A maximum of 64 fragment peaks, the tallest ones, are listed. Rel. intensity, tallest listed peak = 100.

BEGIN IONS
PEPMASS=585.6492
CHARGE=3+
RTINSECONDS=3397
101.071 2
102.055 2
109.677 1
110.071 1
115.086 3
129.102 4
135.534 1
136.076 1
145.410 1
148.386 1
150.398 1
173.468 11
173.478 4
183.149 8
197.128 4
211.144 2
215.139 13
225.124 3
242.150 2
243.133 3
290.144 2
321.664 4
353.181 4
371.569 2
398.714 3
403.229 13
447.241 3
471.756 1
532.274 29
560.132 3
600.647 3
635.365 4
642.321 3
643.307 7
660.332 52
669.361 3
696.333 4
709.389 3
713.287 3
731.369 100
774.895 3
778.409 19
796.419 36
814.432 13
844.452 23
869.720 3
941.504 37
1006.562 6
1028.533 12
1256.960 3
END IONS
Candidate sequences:
#1 ELQDKLSPLAQELRD	99%
Modified residues: none; Chemical formula: C75H127N21O27; Precursor error: +2.7 ppm; Explained intensity: 83%; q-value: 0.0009; Measured neutral mass: 1753.926 Da; Residues whose order the peaks leave open: E1-L2, Q3-D4, K5-L6, R14-D15
Marked peaks:
  101.071 Q immonium
  102.055 a1
  183.149 int. PL-CO
  211.144 int. PL
  215.139 a2
  225.124 b2-H2O
  242.150 int. LQ
  243.133 b2
  290.144 y2
  321.664 y5-H2O²⁺
  353.181 b3-H2O
  398.714 b7-H2O²⁺
  403.229 y3
  447.241 b8-H2O²⁺
  532.274 y4
  635.365 y11²⁺
  642.321 y5-H2O
  643.307 y5-NH3
  660.332 y5
  709.389 b6-H2O
  731.369 y6
  796.419 b7-H2O
  814.432 b7
  844.452 y7
  941.504 y8
  1006.562 b9-H2O
  1028.533 y9

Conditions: The origin of the sample is Homo sapiens. Sample details: material: B lymphoblastoid cells (EBV-transformed), HLA-DQ8 immunopurified peptides; extract: anti-HLA-DQ immunoaffinity, acid elution. These are peptides measured without any protease digest. Acquisition was done on Orbitrap Fusion.